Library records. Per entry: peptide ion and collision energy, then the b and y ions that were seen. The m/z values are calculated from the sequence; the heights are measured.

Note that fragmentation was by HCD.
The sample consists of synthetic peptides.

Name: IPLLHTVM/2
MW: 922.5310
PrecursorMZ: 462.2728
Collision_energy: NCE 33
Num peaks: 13
150.06 60 y1
211.14 38 b2
249.13 26 y2
287.69 5 b5++
324.23 14 b3
338.21 21 b6++
405.73 100 y7++
487.23 41 y4
574.37 11 b5
600.32 29 y5
675.42 12 b6
713.40 28 y6
810.45 77 y7

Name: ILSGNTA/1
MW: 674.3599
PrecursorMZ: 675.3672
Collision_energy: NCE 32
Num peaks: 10
191.10 36 y2
227.18 100 b2
305.15 19 y3
314.21 34 b3
362.17 8 y4
371.23 10 b4
449.20 42 y5
485.27 29 b5
562.28 17 y6
586.32 21 b6

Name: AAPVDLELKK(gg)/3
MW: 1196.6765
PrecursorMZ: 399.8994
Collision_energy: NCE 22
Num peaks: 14
143.08 25 b2
251.67 4 y3++
261.16 3 y1
372.73 1 y5++
389.25 4 y2
430.25 1 y6++
479.78 3 y7++
502.33 7 y3
528.31 100 y8++
563.83 2 y9++
631.38 7 y4
744.46 5 y5
859.49 24 y6
958.56 5 y7

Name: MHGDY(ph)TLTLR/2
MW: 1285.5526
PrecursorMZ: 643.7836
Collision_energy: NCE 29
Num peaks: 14
175.12 8 y1
269.11 63 b2
288.20 2 y2
326.13 4 b3
389.25 3 y3
441.16 2 b4
578.26 81 y9++
603.38 3 y5
846.41 8 y6
898.32 2 b7
961.44 8 y7
999.36 1 b8
1018.46 100 y8
1155.52 4 y9

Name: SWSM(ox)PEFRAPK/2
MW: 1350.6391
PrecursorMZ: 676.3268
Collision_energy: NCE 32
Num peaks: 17
147.11 24 y1
244.17 16 y2
274.12 37 b2
315.20 5 y3
361.15 13 b3
422.74 13 y7++
471.30 5 y4
496.26 5 y8++
508.19 5 b4
539.77 13 y9++
618.37 16 y5
632.81 3 y10++
747.41 5 y6
844.47 100 y7
991.50 5 y8
1078.54 16 y9
1108.49 3 b9

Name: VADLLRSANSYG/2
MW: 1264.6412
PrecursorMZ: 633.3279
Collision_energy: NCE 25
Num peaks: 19
171.11 44 b2
239.10 70 y2
286.14 42 b3
326.13 16 y3
399.22 17 b4
440.18 5 y4
470.76 18 b9++
512.31 9 b5
514.28 50 b10++
595.81 7 b11++
668.41 19 b6
754.35 31 y7
826.48 27 b8
867.43 28 y8
940.52 41 b9
980.52 19 y9
1027.55 100 b10
1095.54 45 y10
1166.58 13 y11